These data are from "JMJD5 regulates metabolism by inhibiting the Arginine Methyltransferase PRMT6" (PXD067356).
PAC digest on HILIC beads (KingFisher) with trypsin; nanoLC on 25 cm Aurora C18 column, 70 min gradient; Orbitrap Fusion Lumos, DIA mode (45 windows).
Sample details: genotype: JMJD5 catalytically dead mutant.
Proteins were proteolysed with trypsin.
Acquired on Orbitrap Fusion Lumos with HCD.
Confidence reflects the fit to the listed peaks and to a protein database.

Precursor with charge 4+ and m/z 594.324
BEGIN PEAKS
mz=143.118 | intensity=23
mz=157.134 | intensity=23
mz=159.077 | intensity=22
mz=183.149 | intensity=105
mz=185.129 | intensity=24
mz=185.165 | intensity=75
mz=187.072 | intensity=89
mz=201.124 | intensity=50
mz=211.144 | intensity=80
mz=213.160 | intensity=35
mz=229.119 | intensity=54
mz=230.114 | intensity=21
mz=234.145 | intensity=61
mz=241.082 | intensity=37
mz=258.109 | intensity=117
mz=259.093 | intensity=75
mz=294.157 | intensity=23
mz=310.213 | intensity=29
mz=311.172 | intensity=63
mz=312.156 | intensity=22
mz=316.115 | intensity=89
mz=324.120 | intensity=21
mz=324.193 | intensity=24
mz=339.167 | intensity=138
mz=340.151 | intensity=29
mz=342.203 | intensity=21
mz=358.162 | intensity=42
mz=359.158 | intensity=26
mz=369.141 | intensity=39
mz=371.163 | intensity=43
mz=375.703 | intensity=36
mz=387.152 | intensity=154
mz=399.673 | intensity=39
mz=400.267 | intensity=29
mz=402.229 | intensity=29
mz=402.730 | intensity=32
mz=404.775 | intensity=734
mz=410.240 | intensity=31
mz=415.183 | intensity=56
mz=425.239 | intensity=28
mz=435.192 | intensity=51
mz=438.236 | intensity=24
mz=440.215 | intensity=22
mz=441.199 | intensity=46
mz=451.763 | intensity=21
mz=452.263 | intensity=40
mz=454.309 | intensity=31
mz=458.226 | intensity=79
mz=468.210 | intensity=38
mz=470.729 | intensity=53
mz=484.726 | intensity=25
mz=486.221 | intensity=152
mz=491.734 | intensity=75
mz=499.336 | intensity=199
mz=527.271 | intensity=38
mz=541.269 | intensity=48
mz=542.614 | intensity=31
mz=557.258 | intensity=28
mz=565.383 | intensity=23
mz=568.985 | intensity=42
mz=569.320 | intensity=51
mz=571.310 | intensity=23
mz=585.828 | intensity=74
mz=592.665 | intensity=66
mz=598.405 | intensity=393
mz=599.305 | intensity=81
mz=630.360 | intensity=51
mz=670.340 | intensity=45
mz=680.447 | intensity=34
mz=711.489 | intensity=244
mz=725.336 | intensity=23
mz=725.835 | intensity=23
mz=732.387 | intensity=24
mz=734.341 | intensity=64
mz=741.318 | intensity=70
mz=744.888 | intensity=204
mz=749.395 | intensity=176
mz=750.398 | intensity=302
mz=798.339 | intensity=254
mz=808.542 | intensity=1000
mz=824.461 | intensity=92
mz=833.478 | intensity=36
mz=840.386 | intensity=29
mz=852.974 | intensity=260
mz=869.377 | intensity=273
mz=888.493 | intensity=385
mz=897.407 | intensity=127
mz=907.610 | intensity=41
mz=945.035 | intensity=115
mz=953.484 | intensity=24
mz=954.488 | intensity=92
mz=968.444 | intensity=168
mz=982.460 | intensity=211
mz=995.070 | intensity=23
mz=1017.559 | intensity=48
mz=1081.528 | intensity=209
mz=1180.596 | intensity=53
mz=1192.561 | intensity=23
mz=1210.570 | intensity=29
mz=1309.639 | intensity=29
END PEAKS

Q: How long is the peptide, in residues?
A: It contains 22 residues.

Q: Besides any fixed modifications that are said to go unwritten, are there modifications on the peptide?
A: The answer is no.

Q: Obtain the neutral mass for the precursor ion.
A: The calculation (m/z − 1.00728) × 4 returns 2373.267 Da.

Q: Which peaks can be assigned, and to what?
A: 400.267 is y(3)+ +RPK; 499.336 is y(4)+ +V; 598.405 is y(5)+ +V; 711.489 is y(6)+ +L; 808.542 is y(7)+ +P; 404.775 is y(7)++; 907.610 is y(8)+ +V; 454.309 is y(8)++; 824.461 is y(14)++; 852.974 is y(15)++ +G; 568.985 is y(15)+++; 888.493 is y(16)++ +A; 592.665 is y(16)+++; 945.035 is y(17)++ +I; 630.360 is y(17)+++; 258.109 is b(3)+ +AGE; 387.152 is b(4)+ +E; 486.221 is b(5)+ +V; 599.305 is b(6)+ +I; 670.340 is b(7)+ +A; 734.341 is b(14)++; 369.141 is b(4)-H2O+; 468.210 is b(5)-H2O+; 725.336 is b(14)-H2O++; 230.114 is a(3)+; 359.158 is a(4)+; 458.226 is a(5)+; 571.310 is a(6)+; 157.134 is int(IA-CO); 159.077 is int(GE-CO); 183.149 is int(PL-CO); 185.129 is int(IA); 185.165 is int(VI-CO); 187.072 is int(GE); 201.124 is int(EV-CO); 211.144 is int(PL); 213.160 is int(VI); 229.119 is int(EV); 241.082 is int(EE-H2O); 259.093 is int(EE); 310.213 is int(VPL); 312.156 is int(DVP); 316.115 is int(GEE); 324.193 is int(EVI-H2O); 340.151 is int(EEV-H2O); 342.203 is int(EVI); 358.162 is int(EEV); 415.183 is int(GEEV); 425.239 is int(DVPL); 565.383 is int(PLVVR); 741.318 is int(PEREND); 569.320 is y(15)+++ isotope; 725.835 is b(14)-H2O++ isotope

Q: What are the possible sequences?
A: AGEEVIAGPERENDVPLVVRPK
Chance of being right: 99%

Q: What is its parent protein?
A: G-protein coupled receptor-associated sorting protein 2 (GPRASP2, Q96D09, Homo sapiens), residues 18 to 39.

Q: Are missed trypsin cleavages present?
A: The sequence shows 1: after R11.

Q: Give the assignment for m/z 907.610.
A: m/z 907.610 = y(8)+; the last 8 residues (VPLVVRPK), charge 1+.

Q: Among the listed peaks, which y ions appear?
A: y3, y4, y5, y6, y7, y8, y14, y15, y16 and y17.